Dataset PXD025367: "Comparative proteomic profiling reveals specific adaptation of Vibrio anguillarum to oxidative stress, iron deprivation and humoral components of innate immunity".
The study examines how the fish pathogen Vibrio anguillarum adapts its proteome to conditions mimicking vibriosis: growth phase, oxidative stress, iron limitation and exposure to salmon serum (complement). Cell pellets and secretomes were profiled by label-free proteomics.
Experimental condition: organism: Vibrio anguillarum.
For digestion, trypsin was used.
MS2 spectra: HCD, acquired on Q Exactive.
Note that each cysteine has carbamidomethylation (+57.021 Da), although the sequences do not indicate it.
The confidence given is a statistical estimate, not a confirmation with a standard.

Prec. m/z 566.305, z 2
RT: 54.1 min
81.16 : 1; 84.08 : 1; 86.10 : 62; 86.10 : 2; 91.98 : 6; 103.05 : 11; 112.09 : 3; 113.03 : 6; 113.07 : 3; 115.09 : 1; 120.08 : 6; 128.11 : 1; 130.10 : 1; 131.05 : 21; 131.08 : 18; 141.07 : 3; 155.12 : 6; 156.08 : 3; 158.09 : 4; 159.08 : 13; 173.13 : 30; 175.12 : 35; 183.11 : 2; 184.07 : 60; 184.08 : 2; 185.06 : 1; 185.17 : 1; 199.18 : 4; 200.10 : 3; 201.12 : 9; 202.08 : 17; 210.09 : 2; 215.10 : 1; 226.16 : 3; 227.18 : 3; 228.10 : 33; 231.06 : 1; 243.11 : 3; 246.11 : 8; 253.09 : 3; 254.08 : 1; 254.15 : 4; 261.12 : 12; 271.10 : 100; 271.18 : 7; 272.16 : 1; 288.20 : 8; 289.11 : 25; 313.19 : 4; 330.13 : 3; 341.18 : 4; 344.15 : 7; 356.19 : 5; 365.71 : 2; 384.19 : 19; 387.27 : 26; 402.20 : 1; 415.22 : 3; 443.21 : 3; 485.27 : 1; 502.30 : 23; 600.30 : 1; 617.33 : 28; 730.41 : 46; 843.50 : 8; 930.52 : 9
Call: [Carbamyl]-SASILDDVLR
Confidence: 90%
Other possibilities: n/a
Calculated mass: 1130.5932 Da | Intensity explained: 85% | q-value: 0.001 | Neutral mass: 1130.595 Da
Interpreted peaks:
- 86.10: imm L/I
- 103.05: a1
- 112.09: imm R-NH3
- 131.05: b1
- 131.08: int. AS-CO
- 141.07: int. AS-H2O
- 158.09: y1-NH3
- 159.08: int. AS
- 173.13: int. SI-CO
- 175.12: y1
- 183.11: int. SI-H2O
- 184.07: b2-H2O
- 199.18: int. IL-CO
- 201.12: int. SI
- 202.08: b2
- 215.10: int. DV
- 227.18: int. IL
- 231.06: int. DD
- 254.15: int. ASI-H2O
- 261.12: a3
- 271.10: b3-H2O
- 271.18: y2-NH3
- 272.16: int. ASI
- 288.20: y2
- 289.11: b3
- 330.13: int. DDV
- 344.15: int. LDD
- 365.71: y6++
- 384.19: b4-H2O
- 387.27: y3
- 402.20: b4
- 443.21: int. LDDV
- 485.27: y4-NH3
- 502.30: y4
- 600.30: y5-NH3
- 617.33: y5
- 730.41: y6
- 843.50: y7
- 930.52: y8